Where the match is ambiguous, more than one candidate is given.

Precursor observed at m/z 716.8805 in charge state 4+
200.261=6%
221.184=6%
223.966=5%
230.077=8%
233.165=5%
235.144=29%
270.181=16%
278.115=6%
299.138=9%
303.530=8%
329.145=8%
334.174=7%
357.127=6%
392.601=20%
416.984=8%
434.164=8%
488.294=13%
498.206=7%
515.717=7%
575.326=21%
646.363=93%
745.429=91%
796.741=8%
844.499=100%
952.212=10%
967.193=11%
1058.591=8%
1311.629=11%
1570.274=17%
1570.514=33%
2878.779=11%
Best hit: AVVYYNPFHIDFLLNDVVVASANKR, fairly confident
Elemental formula: C134H202N34O36
Theoretical neutral mass: 2863.5021 Da
Intensity explained: 61%
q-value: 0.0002
Protein match: Glucosidase II subunit alpha (G4M039)
Residues the ladder does not order: A1-V3, Y4-N15, D16-V17, A22-R25
Peak labels: 230.08 -> int. ND, 270.18 -> b(3), 278.12 -> int. YN, 329.15 -> int. NDV, 488.29 -> y(4), 575.33 -> y(5), 646.36 -> y(6), 745.43 -> y(7), 844.50 -> y(8), 1058.59 -> y(10)

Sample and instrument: Sample organism: Schistosoma mansoni. Sample details: material: esophageal fragment; time: adult, 45 days after mouse infection. Proteolysis: trypsin.